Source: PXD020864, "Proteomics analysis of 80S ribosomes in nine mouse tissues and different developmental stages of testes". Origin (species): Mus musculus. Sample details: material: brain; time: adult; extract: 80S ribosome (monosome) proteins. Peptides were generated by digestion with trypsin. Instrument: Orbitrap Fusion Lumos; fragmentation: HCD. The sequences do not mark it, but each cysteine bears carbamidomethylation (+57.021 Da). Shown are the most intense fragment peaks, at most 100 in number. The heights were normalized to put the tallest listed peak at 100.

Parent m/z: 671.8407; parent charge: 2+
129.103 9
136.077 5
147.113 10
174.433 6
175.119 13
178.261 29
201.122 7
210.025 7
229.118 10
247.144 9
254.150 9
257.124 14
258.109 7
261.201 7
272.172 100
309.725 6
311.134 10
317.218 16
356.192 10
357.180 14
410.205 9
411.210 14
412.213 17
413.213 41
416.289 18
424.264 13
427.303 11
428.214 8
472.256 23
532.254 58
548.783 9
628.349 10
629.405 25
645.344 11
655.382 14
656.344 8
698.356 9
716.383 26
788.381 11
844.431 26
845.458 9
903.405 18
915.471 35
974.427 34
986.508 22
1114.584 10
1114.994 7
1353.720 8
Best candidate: VEQAAQAIPMER - 0.99
PTMs: none
Error: -3.2 ppm
Explained intensity: 33%
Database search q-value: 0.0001
Protein's organism: Mus musculus
Peaks accounted for:
175.119 y1
201.122 a2
229.118 b2
357.180 b3
410.205 b4-H2O
428.214 b4
532.254 y4
548.783 y10-H2O++
645.344 y5
698.356 b7
716.383 y6
844.431 y7
915.471 y8
986.508 y9
1114.584 y10